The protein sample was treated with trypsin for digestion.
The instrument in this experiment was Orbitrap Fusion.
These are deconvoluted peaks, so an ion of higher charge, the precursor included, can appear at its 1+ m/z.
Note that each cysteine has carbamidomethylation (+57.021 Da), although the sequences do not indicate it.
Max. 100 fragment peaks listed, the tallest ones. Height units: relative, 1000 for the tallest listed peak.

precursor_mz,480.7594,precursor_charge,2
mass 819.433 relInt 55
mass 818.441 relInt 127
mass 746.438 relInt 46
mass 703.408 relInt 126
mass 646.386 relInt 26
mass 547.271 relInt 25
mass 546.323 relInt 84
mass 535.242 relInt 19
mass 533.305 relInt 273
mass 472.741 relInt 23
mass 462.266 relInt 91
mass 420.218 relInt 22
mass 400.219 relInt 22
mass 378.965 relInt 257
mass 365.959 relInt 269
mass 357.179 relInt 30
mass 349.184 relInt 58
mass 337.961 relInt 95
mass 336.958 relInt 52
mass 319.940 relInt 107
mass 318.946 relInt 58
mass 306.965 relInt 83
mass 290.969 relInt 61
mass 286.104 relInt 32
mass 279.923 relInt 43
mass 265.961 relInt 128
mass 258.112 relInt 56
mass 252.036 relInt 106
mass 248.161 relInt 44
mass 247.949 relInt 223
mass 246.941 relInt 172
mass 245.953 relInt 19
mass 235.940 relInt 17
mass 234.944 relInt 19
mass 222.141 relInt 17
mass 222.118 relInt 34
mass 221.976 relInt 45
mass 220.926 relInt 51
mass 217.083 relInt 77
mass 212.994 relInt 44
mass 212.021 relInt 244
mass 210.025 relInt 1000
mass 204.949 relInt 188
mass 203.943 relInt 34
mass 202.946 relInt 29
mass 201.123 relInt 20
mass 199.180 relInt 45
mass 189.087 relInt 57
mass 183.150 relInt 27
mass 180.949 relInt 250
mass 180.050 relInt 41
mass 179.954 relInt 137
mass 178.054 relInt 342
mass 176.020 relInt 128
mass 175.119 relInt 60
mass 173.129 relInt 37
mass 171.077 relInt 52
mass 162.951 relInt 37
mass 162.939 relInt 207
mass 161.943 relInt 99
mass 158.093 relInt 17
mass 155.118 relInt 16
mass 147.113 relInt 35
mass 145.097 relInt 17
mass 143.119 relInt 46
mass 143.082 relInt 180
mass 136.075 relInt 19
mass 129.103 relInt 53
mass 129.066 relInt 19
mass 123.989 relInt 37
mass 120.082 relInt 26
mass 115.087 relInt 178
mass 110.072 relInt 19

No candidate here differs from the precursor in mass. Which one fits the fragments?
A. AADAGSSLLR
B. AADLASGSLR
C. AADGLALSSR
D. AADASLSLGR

AADGLALSSR, candidate C. b and y ions matched in the spectrum: 5 for A, 5 for B, 9 for C and 5 for D.

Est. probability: 99%
Peak assignments:
115.09: a2
143.08: b2
158.09: y1-NH3
175.12: y1
258.11: b3
349.18: y3
462.27: y4
533.31: y5
646.39: y6
703.41: y7
818.44: y8